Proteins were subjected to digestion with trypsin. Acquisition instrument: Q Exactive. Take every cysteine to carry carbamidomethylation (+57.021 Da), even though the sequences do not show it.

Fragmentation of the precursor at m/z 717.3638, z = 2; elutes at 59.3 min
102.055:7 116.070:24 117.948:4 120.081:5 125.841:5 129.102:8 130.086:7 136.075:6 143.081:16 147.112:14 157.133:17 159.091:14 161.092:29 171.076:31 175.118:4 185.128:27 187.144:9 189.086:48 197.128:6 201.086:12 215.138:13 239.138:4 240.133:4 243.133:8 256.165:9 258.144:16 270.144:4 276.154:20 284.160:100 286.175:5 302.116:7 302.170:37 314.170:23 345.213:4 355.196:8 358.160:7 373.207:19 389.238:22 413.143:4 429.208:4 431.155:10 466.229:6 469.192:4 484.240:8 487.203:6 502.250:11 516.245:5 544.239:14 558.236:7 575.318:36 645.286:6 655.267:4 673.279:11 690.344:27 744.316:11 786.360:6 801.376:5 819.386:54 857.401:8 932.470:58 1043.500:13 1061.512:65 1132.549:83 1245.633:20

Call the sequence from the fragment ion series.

A neutral mass of 1432.713 Da follows from the precursor at m/z 717.3638 with charge 2+.

We read the y series from the C-terminus, starting from water plus a proton (19.018):
y1 147.112: +128.094 = K
y2 276.154: +129.042 = E
y3 389.238: +113.084 = L/I
y4 575.318: +186.080 = W
y5 690.344: +115.026 = D
y6 819.386: +129.042 = E
y7 932.470: +113.084 = L/I
y8 1061.512: +129.042 = E
y9 1132.549: +71.037 = A
y10 1245.633: +113.084 = L/I
Spacing between the final y ion and MH+: 188.09 = a gap (could be S + T, in either order)

Start at 1.007 (a proton) and follow the b series from the N-terminus:
b2 189.086: +188.079 = a gap (could be G + M, or S + T, in either order)
b3 302.170: +113.084 = L/I
b4 373.207: +71.037 = A
b5 502.250: +129.043 = E

That gives <gap 188.079>LAELEDWLEK; these steps do not settle the rest. Read L as L or I.

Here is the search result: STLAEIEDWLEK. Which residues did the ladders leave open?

The gap of 188.079 is ST, calculated 188.080.
The whole peptide comes to 1432.709 Da, against 1432.713 measured.

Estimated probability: 0.99
Ions assigned: 147.112 y1; 276.154 y2; 389.238 y3; 575.318 y4; 690.344 y5; 819.386 y6; 932.470 y7; 1061.512 y8; 1132.549 y9; 1245.633 y10; 189.086 b2; 302.170 b3; 373.207 b4; 502.250 b5; 129.102 y1-H2O; 130.086 y1-NH3; 258.144 y2-H2O; 801.376 y6-H2O; 1043.500 y8-H2O; 171.076 b2-H2O; 284.160 b3-H2O; 355.196 b4-H2O; 484.240 b5-H2O; 161.092 a2; 345.213 a4; 157.133 int(LA-CO); 185.128 int(LA); 187.144 int(TL-CO); 197.128 int(TL-H2O); 201.086 int(AE); 215.138 int(TL); 243.133 int(EI); 286.175 int(TLA); 314.170 int(LAE); 358.160 int(IED); 413.143 int(EDW-H2O); 431.155 int(EDW); 487.203 int(EIED); 544.239 int(IEDW); 102.055 imm(E); 159.091 imm(W)